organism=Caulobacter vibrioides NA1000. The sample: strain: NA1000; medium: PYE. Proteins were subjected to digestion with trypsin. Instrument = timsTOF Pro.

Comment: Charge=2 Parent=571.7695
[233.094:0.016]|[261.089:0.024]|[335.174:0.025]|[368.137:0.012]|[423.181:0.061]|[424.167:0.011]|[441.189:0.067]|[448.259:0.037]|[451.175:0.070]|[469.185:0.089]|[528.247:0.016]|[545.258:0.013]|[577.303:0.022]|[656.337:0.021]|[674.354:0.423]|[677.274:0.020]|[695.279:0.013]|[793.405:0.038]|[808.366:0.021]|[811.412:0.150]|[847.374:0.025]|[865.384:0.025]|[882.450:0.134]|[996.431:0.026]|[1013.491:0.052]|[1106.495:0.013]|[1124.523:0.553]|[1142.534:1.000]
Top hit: EMAHPELGMK (confidence 0.99)
Modified residues: none
Chemical formula: C48H79N13O15S2
Calculated mass: 1141.5260 Da
Precursor mass error: -1.4 ppm
Bond coverage: 9 of 9
Protein's organism: Caulobacter vibrioides
Measured neutral mass: 1141.524 Da
Order not fixed by the main ion series: none
Labelled peaks:
a2: 233.094
b2: 261.089
y3: 335.174
a4: 441.189
y4: 448.259
b4-H2O: 451.175
b4: 469.185
int. PELGM: 528.247
y5: 577.303
y6-H2O: 656.337
y6: 674.354
b6-H2O: 677.274
b6: 695.279
y7-H2O: 793.405
b7: 808.366
y7: 811.412
b8-H2O: 847.374
b8: 865.384
y8: 882.450
b9: 996.431
y9: 1013.491
parent: 1142.534